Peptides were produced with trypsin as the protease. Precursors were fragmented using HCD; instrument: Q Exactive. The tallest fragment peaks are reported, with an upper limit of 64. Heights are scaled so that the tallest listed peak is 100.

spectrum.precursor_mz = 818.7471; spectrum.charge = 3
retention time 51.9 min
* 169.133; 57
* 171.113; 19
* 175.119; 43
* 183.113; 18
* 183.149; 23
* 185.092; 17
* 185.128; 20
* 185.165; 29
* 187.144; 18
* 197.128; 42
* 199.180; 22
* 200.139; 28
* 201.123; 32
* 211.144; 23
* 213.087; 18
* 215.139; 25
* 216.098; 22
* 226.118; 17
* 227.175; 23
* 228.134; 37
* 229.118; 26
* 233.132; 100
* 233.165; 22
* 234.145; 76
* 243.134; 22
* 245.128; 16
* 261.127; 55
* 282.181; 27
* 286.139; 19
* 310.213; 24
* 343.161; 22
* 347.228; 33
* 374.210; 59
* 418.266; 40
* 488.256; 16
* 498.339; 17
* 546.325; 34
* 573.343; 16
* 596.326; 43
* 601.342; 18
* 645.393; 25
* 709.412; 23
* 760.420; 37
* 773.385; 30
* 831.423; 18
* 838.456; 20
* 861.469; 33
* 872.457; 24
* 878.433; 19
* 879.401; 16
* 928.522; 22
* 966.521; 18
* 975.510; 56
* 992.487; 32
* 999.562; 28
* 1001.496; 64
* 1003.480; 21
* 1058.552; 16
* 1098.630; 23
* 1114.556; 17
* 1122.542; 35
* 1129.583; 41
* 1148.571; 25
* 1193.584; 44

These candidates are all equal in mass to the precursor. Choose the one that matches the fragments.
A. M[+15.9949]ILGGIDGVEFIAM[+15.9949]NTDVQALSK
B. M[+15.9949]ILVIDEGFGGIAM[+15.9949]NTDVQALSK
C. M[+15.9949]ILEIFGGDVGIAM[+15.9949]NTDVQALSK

A fits best. The b and y ion matches total 18 for A, 14 for B and 15 for C.

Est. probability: 99%
Peak labels: 171.113: LG internal, 185.128: IA internal, 197.128: b2-CH4SO, 199.180: IL-CO internal, 200.139: VQ-CO internal, 201.123: y4-NH3²⁺, 216.098: NT internal, 227.175: IL internal, 228.134: VQ internal, 229.118: ID internal, 233.132: a2, 234.145: y2, 261.127: b2, 286.139: GID internal, 310.213: b3-CH4SO, 343.161: DVQ internal, 347.228: y3, 374.210: b3, 418.266: y4, 488.256: b5, 546.325: y5, 573.343: a6, 601.342: b6, 645.393: y6, 760.420: y7, 773.385: b8, 861.469: y8, 872.457: b9, 975.510: y9, 1001.496: b10, 1058.552: y10-CH4SO, 1122.542: y10, 1129.583: y11-CH4SO, 1148.571: b11, 1193.584: y11